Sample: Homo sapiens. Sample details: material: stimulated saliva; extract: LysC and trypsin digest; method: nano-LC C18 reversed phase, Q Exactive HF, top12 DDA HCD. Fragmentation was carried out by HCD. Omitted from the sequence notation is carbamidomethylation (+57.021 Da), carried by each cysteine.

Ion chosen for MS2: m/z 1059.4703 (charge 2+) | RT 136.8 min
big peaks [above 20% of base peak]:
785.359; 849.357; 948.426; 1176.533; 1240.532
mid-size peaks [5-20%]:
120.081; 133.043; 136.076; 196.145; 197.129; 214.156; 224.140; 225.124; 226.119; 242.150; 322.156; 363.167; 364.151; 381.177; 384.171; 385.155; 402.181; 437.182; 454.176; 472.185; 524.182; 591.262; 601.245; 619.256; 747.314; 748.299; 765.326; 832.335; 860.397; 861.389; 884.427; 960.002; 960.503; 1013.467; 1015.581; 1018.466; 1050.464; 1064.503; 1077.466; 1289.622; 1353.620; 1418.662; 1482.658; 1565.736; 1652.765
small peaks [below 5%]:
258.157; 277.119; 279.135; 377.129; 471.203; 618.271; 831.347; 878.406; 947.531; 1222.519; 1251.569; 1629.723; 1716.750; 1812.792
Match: QLCSFEIYEVPWEDRM(+15.99)
Conf.: secure, 99%
Elemental formula: C94H136N22O30S2 | Theoretical neutral mass: 2116.9234 Da | Precursor error: +1.2 ppm | Matched intensity: 85% | Precursor neutral mass: 2116.926 Da
Peak assignments: 120.081 -> imm F; 133.043 -> imm C(cam); 136.076 -> imm Y; 197.129 -> internal-VP; 214.156 -> a2; 224.140 -> b2-H2O; 225.124 -> b2-NH3; 242.150 -> b2; 258.157 -> y2-CH4SO; 277.119 -> internal-FE; 322.156 -> y2; 364.151 -> internal-SFE; 384.171 -> b3-H2O; 385.155 -> b3-NH3; 402.181 -> b3; 437.182 -> y3; 471.203 -> b4-H2O; 472.185 -> b4-NH3; 524.182 -> internal-CSFE; 618.271 -> b5-H2O; 619.256 -> b5-NH3; 747.314 -> b6-H2O; 748.299 -> b6-NH3; 765.326 -> b6; 785.359 -> y6-CH4SO; 831.347 -> y6-H2O; 832.335 -> y6-NH3; 849.357 -> y6; 860.397 -> b7-H2O; 861.389 -> b7-NH3; 878.406 -> b7; 884.427 -> y7-CH4SO; 948.426 -> y7; 1013.467 -> y8-CH4SO; 1050.464 -> precursor-H2O++; 1077.466 -> y8; 1176.533 -> y9-CH4SO; 1222.519 -> y9-H2O; 1240.532 -> y9; 1251.569 -> b10-H2O; 1289.622 -> y10-CH4SO; 1353.620 -> y10; 1418.662 -> y11-CH4SO; 1482.658 -> y11; 1565.736 -> y12-CH4SO; 1629.723 -> y12; 1652.765 -> y13-CH4SO; 1716.750 -> y13; 1812.792 -> y14-CH4SO